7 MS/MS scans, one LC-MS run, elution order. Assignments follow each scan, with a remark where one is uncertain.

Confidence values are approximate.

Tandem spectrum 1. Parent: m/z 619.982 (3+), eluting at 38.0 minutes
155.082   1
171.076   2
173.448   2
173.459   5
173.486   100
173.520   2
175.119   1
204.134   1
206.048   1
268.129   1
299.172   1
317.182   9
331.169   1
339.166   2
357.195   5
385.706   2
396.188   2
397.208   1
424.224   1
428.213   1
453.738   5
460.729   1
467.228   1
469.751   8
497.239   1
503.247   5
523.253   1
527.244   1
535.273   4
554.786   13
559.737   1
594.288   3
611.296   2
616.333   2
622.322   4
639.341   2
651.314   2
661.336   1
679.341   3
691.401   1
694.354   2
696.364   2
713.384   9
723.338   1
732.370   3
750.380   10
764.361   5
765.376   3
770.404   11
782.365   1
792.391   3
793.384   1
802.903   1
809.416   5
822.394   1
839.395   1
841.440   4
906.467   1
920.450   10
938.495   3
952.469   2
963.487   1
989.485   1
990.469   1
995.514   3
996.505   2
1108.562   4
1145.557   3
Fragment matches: y2 at 204.134, y3 at 317.182, y5 at 503.247, y6 at 616.333, y7 at 713.384, y7++ at 357.195, y8 at 770.404, y8++ at 385.706, y9 at 841.440, y10 at 938.495, y10++ at 469.751, y11 at 995.514, y12 at 1108.562, y12++ at 554.786, y18++ at 802.903, b5 at 424.224, b7 at 622.322, b8 at 679.341, b9 at 750.380, b11 at 920.450, b14 at 1145.557, y3-H2O at 299.172, y4-H2O at 428.213, y7-NH3 at 696.364, b8-H2O at 661.336, b9-H2O at 732.370, internal GPP(ox) at 268.129, internal AP(ox)GP at 339.166, internal P(ox)GPAG at 396.188, internal PLGE at 397.208, internal P(ox)GPTGA at 497.239, internal PP(ox)GPTG at 523.253
Sequences that fit:
#1 VGPP(ox)GPTGAP(ox)GPAGPLGEP(ox)GK | 0.70
Neutral mass: 1856.924 Da

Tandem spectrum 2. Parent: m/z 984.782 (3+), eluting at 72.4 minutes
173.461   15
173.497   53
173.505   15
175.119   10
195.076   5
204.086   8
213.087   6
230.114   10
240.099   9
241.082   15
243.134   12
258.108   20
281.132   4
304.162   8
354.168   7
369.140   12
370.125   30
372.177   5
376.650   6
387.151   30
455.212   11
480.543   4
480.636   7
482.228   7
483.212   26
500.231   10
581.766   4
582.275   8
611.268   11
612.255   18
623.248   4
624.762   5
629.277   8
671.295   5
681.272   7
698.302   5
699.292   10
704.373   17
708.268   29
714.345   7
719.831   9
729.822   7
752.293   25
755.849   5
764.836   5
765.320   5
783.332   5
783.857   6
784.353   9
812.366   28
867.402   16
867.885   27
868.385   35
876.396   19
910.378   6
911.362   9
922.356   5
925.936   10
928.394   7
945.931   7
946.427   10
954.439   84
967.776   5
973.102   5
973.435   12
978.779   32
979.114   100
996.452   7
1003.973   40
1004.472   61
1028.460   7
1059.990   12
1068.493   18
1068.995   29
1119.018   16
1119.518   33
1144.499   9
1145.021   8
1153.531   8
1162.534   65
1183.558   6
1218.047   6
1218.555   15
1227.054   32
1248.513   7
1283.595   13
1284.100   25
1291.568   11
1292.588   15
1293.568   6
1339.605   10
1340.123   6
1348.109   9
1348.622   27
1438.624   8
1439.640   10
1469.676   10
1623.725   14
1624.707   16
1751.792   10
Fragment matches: y1 at 175.119, y2 at 304.162, y6 at 704.373, y7 at 867.402, y8 at 1004.472, y10 at 1162.534, y10++ at 581.766, y11 at 1291.568, y12 at 1438.624, y12++ at 719.831, y14++ at 783.857, y15 at 1623.725, y15++ at 812.366, y16 at 1751.792, y16++ at 876.396, y17++ at 925.936, y18++ at 954.439, y19++ at 1003.973, y20++ at 1068.493, y21++ at 1119.018, y23++ at 1227.054, y24++ at 1283.595, y25++ at 1348.109, b2 at 258.108, b3 at 387.151, b4 at 500.231, b5 at 629.277, y16-NH3++ at 867.885, y18-NH3++ at 945.931, y20-NH3++ at 1059.990, y22-H2O++ at 1153.531, y23-H2O++ at 1218.047, y23-NH3++ at 1218.555, y25-NH3++ at 1339.605, b2-H2O at 240.099, b2-NH3 at 241.082, b3-H2O at 369.140, b3-NH3 at 370.125, b4-H2O at 482.228, b4-NH3 at 483.212, b5-H2O at 611.268, b5-NH3 at 612.255, b6-H2O at 698.302, b6-NH3 at 699.292, b8-H2O at 928.394, b11-H2O at 1183.558, a2 at 230.114, p-H2O+++ at 978.779, p-NH3+++ at 979.114, internal EL at 243.134, internal EEL-H2O at 354.168, internal EEL at 372.177, y14++ isotope at 784.353, y16-NH3++ isotope at 868.385, y18-NH3++ isotope at 946.427, y20++ isotope at 1068.995, y21++ isotope at 1119.518, y24++ isotope at 1284.100, y25++ isotope at 1348.622
Sequences that fit:
#1 QEELESTEVGVQGGAFEGTHM(diox)GPFVER | 0.90
Calculated monoisotopic mass: 2951.3243 Da
Matched intensity: 75%
Neutral mass: 2951.324 Da
Residues the ladder does not order: Q1-E2, G14-A15, G18-T19, G22-V25

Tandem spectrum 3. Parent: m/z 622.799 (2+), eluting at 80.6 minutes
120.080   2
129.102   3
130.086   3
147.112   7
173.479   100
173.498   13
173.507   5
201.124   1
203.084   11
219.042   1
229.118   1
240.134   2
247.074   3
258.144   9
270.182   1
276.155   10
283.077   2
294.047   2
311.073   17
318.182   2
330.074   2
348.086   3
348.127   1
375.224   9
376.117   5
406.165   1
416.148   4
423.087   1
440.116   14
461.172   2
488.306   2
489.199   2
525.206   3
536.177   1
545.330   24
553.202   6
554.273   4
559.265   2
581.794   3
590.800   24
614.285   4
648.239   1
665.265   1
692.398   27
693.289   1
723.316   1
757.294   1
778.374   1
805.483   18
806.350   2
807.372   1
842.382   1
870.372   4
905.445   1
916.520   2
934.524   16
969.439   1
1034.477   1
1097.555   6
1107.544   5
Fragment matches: y1 at 147.112, y2 at 276.155, y3 at 375.224, y4 at 488.306, y5 at 545.330, y6 at 692.398, y7 at 805.483, y8 at 934.524, y9 at 1097.555, b2 at 311.073, b3 at 440.116, b4 at 553.202, b6 at 757.294, b7 at 870.372, b8 at 969.439, y1-H2O at 129.102, y1-NH3 at 130.086, y2-H2O at 258.144, y8-H2O at 916.520, b2-CH4SO at 247.074, b3-CH4SO at 376.117, b4-CH4SO at 489.199, b6-CH4SO at 693.289, b8-CH4SO at 905.445, a2 at 283.077, a4 at 525.206, a7 at 842.382, p-CH4SO++ at 590.800, p-NH3++ at 614.285, internal VE-CO at 201.124, internal VE at 229.118, internal GLV at 270.182, internal LFG at 318.182, internal M(diox)EL at 406.165, imm(F) at 120.080
Sequences that fit:
#1 M(ox)M(diox)ELFGLVEK | 0.90
Calculated monoisotopic mass: 1243.5828 Da
Matched intensity: 58%
Neutral mass: 1243.583 Da
Residues the ladder does not order: none

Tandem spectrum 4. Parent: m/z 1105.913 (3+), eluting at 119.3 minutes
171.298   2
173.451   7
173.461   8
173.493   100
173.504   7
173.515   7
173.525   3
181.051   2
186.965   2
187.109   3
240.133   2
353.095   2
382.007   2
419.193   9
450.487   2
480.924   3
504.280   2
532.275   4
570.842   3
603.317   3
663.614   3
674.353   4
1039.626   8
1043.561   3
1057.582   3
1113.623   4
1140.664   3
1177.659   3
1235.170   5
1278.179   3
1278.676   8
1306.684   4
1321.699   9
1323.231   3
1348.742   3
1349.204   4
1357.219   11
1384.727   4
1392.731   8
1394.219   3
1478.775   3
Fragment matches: y10 at 1039.626, y11 at 1140.664, y11++ at 570.842, y24++ at 1278.179, y25++ at 1321.699, y26++ at 1357.219, y27++ at 1392.731, b4 at 419.193, b5 at 532.275, b6 at 603.317, b7 at 674.353, a2 at 187.109, a5 at 504.280, y24++ isotope at 1278.676
Sequences that fit:
#1 DVFGLAASSDQLNVISC(cm)QGLVTP(ox)GRPGISLVK | 0.20
#2 DVFGLAASSDQLNVISC(cm)QGLVTPGRP(ox)GISLVK | 0.20
Too few site-determining ions to place the modification firmly.
Neutral mass: 3314.717 Da

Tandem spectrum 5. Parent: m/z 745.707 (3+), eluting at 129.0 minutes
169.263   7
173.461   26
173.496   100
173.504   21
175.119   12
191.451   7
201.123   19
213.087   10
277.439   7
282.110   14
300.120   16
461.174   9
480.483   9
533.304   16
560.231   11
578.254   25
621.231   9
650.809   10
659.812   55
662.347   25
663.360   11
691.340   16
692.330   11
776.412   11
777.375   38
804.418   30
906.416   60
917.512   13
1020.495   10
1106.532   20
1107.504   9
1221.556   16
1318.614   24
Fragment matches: y1 at 175.119, y5 at 533.304, y6 at 662.347, y7 at 777.375, y8 at 906.416, y10 at 1106.532, y11 at 1221.556, y12 at 1318.614, y12++ at 659.812, b5 at 578.254, b6 at 691.340, b7 at 804.418, y12-H2O++ at 650.809, b4-H2O at 461.174, a2 at 201.123, internal PD at 213.087, internal PDS-H2O at 282.110, internal PDS at 300.120
Sequences that fit:
#1 DLSM(diox)VILLPDSIEDESTGLR | 0.85
Calculated monoisotopic mass: 2234.0988 Da
Matched intensity: 62%
Neutral mass: 2234.099 Da
Residues the ladder does not order: D1-V5, S11-I12, S16-L19

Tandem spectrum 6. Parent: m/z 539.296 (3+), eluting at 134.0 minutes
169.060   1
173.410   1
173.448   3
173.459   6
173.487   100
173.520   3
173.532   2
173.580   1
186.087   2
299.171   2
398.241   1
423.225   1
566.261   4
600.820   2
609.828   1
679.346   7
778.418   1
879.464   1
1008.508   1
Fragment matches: y4 at 566.261, y5 at 679.346, y6 at 778.418, y7 at 879.464, y8 at 1008.508, y10++ at 609.828, b2 at 186.087, b3 at 299.171, b4 at 398.241, y10-H2O++ at 600.820, b2-NH3 at 169.060
Sequences that fit:
#1 GQLVPLETVLDM(diox)LR | 0.85
Calculated monoisotopic mass: 1614.8651 Da
Matched intensity: 16%
Neutral mass: 1614.866 Da
Residues the ladder does not order: G1-Q2, P5-L6, D11-R14

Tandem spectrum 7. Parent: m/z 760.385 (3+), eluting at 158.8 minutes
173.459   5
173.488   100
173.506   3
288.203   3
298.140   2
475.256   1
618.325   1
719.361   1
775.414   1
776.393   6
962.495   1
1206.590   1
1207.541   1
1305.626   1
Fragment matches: y2 at 288.203, y5 at 618.325, y6 at 719.361, y7 at 776.393, y9 at 962.495, y12 at 1305.626, b3-H2O at 298.140
Sequences that fit:
#1 DSLADVIFLVDESVGTSQN(deam)LR | 0.75
#2 DSLADVIFLVDESVGTSQ(deam)NLR | 0.15
Too few site-determining ions to place the modification firmly.
Neutral mass: 2278.133 Da

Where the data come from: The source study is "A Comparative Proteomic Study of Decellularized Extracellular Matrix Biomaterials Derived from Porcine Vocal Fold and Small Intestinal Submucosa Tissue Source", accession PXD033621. The biological material was derived from Sus scrofa. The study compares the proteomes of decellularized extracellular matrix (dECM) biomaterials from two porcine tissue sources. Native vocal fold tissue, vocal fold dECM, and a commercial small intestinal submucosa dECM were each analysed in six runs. Sample details: material: small intestinal submucosa; treatment: decellularized (commercial). The protease here was trypsin. MS used: Orbitrap Fusion.